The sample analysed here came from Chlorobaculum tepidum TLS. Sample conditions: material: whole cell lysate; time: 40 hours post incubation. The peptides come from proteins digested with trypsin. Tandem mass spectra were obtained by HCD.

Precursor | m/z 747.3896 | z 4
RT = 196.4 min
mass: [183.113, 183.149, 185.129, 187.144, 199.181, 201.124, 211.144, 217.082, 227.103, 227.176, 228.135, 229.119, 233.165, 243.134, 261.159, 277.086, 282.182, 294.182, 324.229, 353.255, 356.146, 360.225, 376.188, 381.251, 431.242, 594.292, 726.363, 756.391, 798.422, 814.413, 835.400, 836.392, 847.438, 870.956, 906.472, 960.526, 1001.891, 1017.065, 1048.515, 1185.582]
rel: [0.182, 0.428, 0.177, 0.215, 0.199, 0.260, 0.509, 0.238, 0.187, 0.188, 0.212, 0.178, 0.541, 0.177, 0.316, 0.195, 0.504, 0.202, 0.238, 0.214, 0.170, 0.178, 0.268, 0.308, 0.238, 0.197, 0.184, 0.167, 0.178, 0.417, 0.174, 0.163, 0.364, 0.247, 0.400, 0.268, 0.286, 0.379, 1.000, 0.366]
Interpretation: FLDFAPGSLAGVALSEILHPEDYLHFK
Probability: 90%
Other candidates: none found
Mods: none
Molecular formula: C142H208N32O39
Calculated monoisotopic mass: 2985.5276 Da
Mass error: +0.6 ppm
Bond coverage: 11 of 26
Protein: PAS domain-containing protein (CT2071, Q8KAT4)
Position in protein: 139-165
Observed mass: 2985.529 Da
What each peak is: [(294.182, "y2"), (431.242, "y3"), (1048.515, "y8"), (1185.582, "y9"), (814.413, "y13(2+)"), (870.956, "y14(2+)"), (906.472, "y15(2+)"), (798.422, "y22(3+)"), (261.159, "b2"), (376.188, "b3"), (594.292, "b5"), (835.400, "b8"), (233.165, "a2"), (183.113, "SL-H2O internal"), (185.129, "LA internal"), (199.181, "IL-CO internal"), (201.124, "SL internal"), (217.082, "SE internal"), (227.103, "PE internal"), (227.176, "IL internal"), (228.135, "AGV internal"), (229.119, "LD internal"), (243.134, "EI internal")]